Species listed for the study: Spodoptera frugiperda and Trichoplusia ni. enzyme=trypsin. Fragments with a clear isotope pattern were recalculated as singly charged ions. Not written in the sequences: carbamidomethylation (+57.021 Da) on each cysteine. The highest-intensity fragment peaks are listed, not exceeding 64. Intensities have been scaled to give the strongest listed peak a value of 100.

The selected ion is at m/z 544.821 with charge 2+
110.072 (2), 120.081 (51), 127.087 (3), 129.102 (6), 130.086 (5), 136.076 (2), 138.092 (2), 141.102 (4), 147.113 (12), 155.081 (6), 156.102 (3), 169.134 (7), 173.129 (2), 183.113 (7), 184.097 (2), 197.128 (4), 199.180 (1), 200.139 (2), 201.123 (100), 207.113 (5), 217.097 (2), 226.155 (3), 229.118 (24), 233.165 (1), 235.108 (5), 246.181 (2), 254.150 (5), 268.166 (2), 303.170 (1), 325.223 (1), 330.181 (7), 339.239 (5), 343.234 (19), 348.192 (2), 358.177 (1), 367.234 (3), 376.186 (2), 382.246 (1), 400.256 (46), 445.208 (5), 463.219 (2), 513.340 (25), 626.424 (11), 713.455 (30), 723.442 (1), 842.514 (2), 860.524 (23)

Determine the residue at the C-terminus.
The residue is lysine (K).

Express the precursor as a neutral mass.
Neutral mass = 2 × (m/z − 1.00728) = 1087.627 Da.

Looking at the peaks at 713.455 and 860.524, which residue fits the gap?
Delta = 147.069; match: phenylalanine (F) (residue mass 147.068).

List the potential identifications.
DLFSIIGPVK (confidence 99%)

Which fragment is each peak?
- 147.113: y1+
- 246.181: y2+
- 343.234: y3+
- 400.256: y4+
- 513.340: y5+
- 626.424: y6+
- 713.455: y7+
- 860.524: y8+
- 229.118: b2+
- 376.186: b3+
- 463.219: b4+
- 129.102: y1-H2O+
- 130.086: y1-NH3+
- 325.223: y3-H2O+
- 382.246: y4-H2O+
- 842.514: y8-H2O+
- 358.177: b3-H2O+
- 445.208: b4-H2O+
- 201.123: a2+
- 348.192: a3+
- 127.087: GP-CO internal
- 155.081: GP internal
- 169.134: PV-CO internal
- 197.128: PV internal
- 207.113: FS-CO internal
- 217.097: FS-H2O internal
- 235.108: FS internal
- 254.150: GPV internal
- 268.166: IGP internal
- 367.234: IGPV internal
- 120.081: imm. F

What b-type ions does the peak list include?
b2, b3 and b4.

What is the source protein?
2',5'-phosphodiesterase 12 (LOC118273399, A0A9R0DAK5, Spodoptera frugiperda), residues 112 to 121; number of other genes with the same peptide: 1.

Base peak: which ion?
The ion at m/z 201.123 is a2+, corresponding to the first 2 residues (DL), charge 1+, minus CO.

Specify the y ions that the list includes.
y1, y2, y3, y4, y5, y6, y7 and y8.